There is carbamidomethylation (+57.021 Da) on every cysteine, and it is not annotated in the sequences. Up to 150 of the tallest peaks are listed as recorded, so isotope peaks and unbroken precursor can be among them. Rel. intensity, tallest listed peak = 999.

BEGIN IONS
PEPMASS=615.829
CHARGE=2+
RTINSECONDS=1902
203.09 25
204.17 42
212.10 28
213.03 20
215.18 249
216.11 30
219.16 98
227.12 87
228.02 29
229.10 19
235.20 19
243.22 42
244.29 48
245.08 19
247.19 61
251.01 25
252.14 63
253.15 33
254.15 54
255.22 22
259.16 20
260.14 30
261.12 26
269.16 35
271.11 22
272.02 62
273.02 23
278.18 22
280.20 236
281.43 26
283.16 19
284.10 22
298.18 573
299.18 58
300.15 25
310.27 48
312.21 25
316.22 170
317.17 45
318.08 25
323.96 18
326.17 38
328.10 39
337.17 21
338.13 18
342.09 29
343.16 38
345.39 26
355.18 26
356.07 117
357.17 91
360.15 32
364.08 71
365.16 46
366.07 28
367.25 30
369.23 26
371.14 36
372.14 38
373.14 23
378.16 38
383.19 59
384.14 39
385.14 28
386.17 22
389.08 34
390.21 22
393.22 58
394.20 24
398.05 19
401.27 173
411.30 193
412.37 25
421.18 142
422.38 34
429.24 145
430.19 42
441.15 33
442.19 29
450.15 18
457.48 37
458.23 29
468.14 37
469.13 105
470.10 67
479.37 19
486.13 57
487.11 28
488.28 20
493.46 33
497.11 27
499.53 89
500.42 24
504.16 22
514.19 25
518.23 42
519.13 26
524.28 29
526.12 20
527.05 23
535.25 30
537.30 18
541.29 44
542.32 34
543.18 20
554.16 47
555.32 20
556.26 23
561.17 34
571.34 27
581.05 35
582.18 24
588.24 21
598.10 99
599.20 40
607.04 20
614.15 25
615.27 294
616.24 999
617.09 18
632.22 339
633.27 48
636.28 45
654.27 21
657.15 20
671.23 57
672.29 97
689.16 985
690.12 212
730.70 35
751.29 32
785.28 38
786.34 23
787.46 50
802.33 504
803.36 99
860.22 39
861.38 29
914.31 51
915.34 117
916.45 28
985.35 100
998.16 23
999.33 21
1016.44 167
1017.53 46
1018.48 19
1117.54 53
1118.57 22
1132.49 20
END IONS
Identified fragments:
y2: 204.17
y3: 364.08
y4: 421.18
y5: 535.25
y6: 632.22
y7: 689.16
y8: 802.33
y9: 915.34
y10: 1016.44
y11: 1117.54
b2: 215.18
b3: 316.22
b4: 429.24
y7-NH3: 672.29
b3-H2O: 298.18
b4-H2O: 411.30
b5-H2O: 524.28
a4: 401.27
b4-H2O isotope: 412.37
y4 isotope: 422.38
b4 isotope: 430.19
y6 isotope: 633.27
y7 isotope: 690.12
y8 isotope: 803.36
y9 isotope: 916.45
y10 isotope: 1017.53
y11 isotope: 1118.57
Candidates:
1. ITTLIGPNGCGK (prob. 0.99)
Modified residues: only the fixed ones
Theoretical neutral mass: 1229.6438 Da
Share of listed intensity explained: 44%
Backbone bonds with an ion: 10 of 11
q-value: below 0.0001
From protein: Iron(3+)-hydroxamate import ATP-binding protein FhuC (fhuC, P49938)
Protein positions: 31-42
Protein's organism: Bacillus subtilis
Measured neutral mass: 1229.643 Da

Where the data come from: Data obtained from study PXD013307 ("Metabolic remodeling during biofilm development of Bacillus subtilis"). This one is from Bacillus subtilis subsp. subtilis NCIB 3610 = ATCC 6051 = DSM 10. Recorded for this sample: strain: NCIB 3610; material: pellicle biofilm cells; time: 32 h. Protease: trypsin. The technique used to fragment the peptides was HCD. MS2 resolution: low (0.5 m/z tolerance).